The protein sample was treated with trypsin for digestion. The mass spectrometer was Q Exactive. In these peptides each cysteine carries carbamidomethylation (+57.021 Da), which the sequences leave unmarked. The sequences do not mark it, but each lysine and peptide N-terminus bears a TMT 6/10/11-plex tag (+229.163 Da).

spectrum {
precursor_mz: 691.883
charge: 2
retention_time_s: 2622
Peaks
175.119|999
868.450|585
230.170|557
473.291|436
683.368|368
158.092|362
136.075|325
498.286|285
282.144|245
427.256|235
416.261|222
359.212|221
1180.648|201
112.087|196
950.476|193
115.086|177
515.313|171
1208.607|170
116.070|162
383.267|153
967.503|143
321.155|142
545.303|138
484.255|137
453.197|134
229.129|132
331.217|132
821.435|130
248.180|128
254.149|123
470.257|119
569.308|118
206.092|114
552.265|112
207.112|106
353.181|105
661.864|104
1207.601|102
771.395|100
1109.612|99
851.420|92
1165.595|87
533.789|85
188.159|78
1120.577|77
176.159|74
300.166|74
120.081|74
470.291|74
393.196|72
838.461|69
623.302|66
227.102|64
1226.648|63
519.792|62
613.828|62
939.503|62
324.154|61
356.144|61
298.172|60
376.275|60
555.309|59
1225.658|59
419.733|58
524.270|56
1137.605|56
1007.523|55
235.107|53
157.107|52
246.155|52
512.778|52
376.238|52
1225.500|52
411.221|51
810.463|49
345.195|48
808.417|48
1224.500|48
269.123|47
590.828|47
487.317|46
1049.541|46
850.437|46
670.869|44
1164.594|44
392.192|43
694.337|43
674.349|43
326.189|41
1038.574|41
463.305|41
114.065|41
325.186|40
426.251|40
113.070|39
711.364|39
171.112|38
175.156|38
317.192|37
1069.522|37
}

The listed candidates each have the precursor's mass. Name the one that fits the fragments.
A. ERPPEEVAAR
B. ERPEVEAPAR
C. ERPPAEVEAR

ERPPEEVAAR, labeled A.

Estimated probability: 0.99
Identified fragments: 112.087: R-NH3 immonium, 157.107: y1-H2O+, 158.092: y1-NH3+, 171.112: int VA, 175.119: y1+, 227.102: int PE, 229.129: y2-NH3+, 230.170: intact tag, 246.155: y2+, 300.166: y3-NH3+, 317.192: y3+, 324.154: int PPE, 331.217: a1+, 356.144: int PEE, 359.212: b1+, 411.221: b5-NH3++, 416.261: y4+, 419.733: b5++, 453.197: int PPEE, 484.255: b6++, 487.317: a2+, 498.286: b2-NH3+, 512.778: y9++, 515.313: b2+, 533.789: b7++, 545.303: y5+, 552.265: int PPEEV, 569.308: b8++, 623.302: int PPEEVA, 674.349: y6+, 683.368: parent-NH3++, 771.395: y7+, 810.463: a5+, 821.435: b5-NH3+, 838.461: b5+, 850.437: y8-H2O+, 851.420: y8-NH3+, 868.450: y8+, 939.503: a6+, 950.476: b6-NH3+, 967.503: b6+, 1007.523: y9-NH3+, 1049.541: b7-NH3+, 1109.612: a8+, 1120.577: b8-NH3+, 1137.605: b8+